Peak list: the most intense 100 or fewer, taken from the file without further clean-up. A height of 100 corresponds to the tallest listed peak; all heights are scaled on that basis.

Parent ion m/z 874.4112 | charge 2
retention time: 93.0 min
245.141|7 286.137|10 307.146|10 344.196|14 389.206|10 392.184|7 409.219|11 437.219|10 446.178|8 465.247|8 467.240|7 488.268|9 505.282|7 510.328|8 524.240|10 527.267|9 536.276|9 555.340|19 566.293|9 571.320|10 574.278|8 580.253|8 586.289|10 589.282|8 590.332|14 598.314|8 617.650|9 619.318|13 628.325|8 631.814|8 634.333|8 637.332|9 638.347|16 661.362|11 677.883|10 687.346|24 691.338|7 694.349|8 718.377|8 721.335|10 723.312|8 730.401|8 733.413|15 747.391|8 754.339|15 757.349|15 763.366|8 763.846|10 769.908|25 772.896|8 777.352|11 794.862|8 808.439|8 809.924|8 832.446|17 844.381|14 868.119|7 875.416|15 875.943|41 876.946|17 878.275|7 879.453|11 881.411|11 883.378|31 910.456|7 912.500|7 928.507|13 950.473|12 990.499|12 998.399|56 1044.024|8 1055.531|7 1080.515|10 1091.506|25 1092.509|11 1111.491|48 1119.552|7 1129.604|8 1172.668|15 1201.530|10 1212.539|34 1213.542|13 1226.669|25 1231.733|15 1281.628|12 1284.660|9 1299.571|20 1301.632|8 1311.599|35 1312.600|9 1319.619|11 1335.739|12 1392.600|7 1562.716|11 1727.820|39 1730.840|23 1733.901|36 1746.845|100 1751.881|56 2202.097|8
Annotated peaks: 524.240 = y4; 754.339 = y6; 883.378 = y7; 998.399 = y8; 1111.491 = y9; 1212.539 = y10; 1311.599 = y11; 437.219 = b4; 536.276 = b5; 637.332 = b6; 721.335 = y12-NH3++; 794.862 = y13-NH3++; 619.318 = b6-H2O; 1213.542 = y10 iso1; 1312.600 = y11 iso1
Top candidate: AAFFVTLDETEEGYR - almost certain
Mods: none | Molecular formula: C79H114N18O27 | Explained intensity: 21% | Cleavages seen: 7 of 14 | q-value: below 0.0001 | Source protein: Carnitine O-palmitoyltransferase 1, liver isoform (CPT1A, P50416) | Stretches of unproven order: A1-F4, T10-E11, E12-R15

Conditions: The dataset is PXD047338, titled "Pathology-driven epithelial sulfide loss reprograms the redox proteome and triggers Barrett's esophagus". Derived from Homo sapiens. Sample details: material: esophageal biopsy. For digestion, trypsin was used. Acquisition instrument: timsTOF Pro 2.